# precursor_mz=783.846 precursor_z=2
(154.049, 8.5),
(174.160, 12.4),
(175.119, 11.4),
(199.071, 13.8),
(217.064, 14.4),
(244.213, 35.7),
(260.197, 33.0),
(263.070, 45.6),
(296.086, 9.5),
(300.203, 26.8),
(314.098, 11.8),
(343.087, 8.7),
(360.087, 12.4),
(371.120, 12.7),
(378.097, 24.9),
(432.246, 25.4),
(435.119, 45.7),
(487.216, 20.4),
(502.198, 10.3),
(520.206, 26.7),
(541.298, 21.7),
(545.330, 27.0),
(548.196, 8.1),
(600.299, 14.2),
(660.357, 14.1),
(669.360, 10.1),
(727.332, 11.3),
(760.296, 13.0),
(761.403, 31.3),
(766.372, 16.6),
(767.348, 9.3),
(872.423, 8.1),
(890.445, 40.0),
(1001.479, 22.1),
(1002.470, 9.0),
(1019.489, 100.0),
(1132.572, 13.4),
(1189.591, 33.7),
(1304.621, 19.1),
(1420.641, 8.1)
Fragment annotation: 260.197 (y2 +IK), 432.246 (y4 +GD), 545.330 (y5 +L), 660.357 (y6 +D), 761.403 (y7 +T), 890.445 (y8 +E), 1019.489 (y9 +E), 1132.572 (y10 +I), 1189.591 (y11 +G), 1304.621 (y12 +D), 263.070 (b2 +M[Oxidation]D), 378.097 (b3 +D), 435.119 (b4 +G), 548.196 (b5 +I), 1001.479 (y9-H2O), 1002.470 (y9-NH3), 199.071 (b2-CH4SO), 314.098 (b3-CH4SO), 360.087 (b3-H2O), 371.120 (b4-CH4SO), 520.206 (a5)
What it could be:
1. M[Oxidation]DDGIEETDLGDIK	firm, 99%
Mods: oxidation on M1
Elemental formula: C63H103N15O29S
Calculated mass: 1565.6767 Da
Bonds covered: 10 of 13
Protein match: Glutamate-rich WD repeat-containing protein 1 (EHI_052160, C4M856)
Protein positions: 75-88
Protein's organism: Entamoeba histolytica
Order not fixed by the main ion series: M1-D2, G11-D12, I13-K14

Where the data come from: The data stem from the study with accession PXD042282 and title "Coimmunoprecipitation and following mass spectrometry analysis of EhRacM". Organism of origin: Entamoeba histolytica HM-1:IMSS. The sample: strain: HM-1:IMSS; material: trophozoites; genotype: HA-EhRacM overexpression; treatment: DSP crosslinking; medium: BIS medium; extract: anti-HA co-immunoprecipitation eluate. Proteolysis was carried out with trypsin. Data acquired on Orbitrap Fusion Lumos.